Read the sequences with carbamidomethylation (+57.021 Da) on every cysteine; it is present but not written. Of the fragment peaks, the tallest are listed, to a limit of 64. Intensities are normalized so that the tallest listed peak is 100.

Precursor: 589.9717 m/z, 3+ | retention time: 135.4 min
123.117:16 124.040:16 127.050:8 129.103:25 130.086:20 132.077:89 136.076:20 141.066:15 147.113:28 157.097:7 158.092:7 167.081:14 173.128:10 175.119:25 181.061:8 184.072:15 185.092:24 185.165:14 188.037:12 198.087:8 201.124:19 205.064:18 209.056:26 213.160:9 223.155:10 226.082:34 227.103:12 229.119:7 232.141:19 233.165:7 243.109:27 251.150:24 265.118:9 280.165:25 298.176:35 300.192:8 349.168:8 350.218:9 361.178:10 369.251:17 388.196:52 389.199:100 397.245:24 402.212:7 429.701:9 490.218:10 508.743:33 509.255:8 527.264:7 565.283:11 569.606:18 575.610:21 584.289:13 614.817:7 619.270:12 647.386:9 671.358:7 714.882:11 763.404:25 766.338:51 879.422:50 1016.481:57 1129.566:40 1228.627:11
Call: NQPSLVLHLFEEEGR, 99%
Modified residues: none | Elemental formula: C78H122N22O25 | Calculated mass: 1766.8951 Da | Matched intensity: 42% | Cleavages seen: 11 of 14 | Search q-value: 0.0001 | From protein: ATP-dependent zinc metalloprotease YME1 homolog (ymel-1, P54813) | Residues: 706-720 | Protein's organism: Caenorhabditis elegans | Precursor neutral mass: 1766.893 Da | Residues whose order the peaks leave open: N1-Q2
Peak identities:
123.117 16 ?
124.040 16 ?
127.050 8 ?
129.103 25 ?
130.086 20 ?
132.077 89 ?
136.076 20 ?
141.066 15 ?
147.113 28 ?
157.097 7 ?
158.092 7 y1-NH3
167.081 14 ?
173.128 10 ?
175.119 25 y1
181.061 8 ?
184.072 15 ?
185.092 24 ?
185.165 14 ?
188.037 12 ?
198.087 8 ?
201.124 19 ?
205.064 18 ?
209.056 26 ?
213.160 9 ?
223.155 10 ?
226.082 34 b2-NH3
227.103 12 ?
229.119 7 ?
232.141 19 y2
233.165 7 ?
243.109 27 b2
251.150 24 ?
265.118 9 ?
280.165 25 PSL-H2O internal
298.176 35 PSL internal
300.192 8 SLV internal
349.168 8 ?
350.218 9 VLH internal
361.178 10 ?
369.251 17 ?
388.196 52 ?
389.199 100 ?
397.245 24 PSLV internal
402.212 7 ?
429.701 9 ?
490.218 10 ?
508.743 33 y8^2
509.255 8 ?
527.264 7 HLFE internal
565.283 11 y9^2
569.606 18 ?
575.610 21 ?
584.289 13 ?
614.817 7 y10^2
619.270 12 y5
647.386 9 PSLVLH internal
671.358 7 y11^2
714.882 11 y12^2
763.404 25 y13^2
766.338 51 y6
879.422 50 y7
1016.481 57 y8
1129.566 40 y9
1228.627 11 y10

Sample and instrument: The study covers Caenorhabditis elegans and Homo sapiens. Protease for the digest: trypsin. Peptides were fragmented with HCD and the spectra were recorded on Q Exactive HF.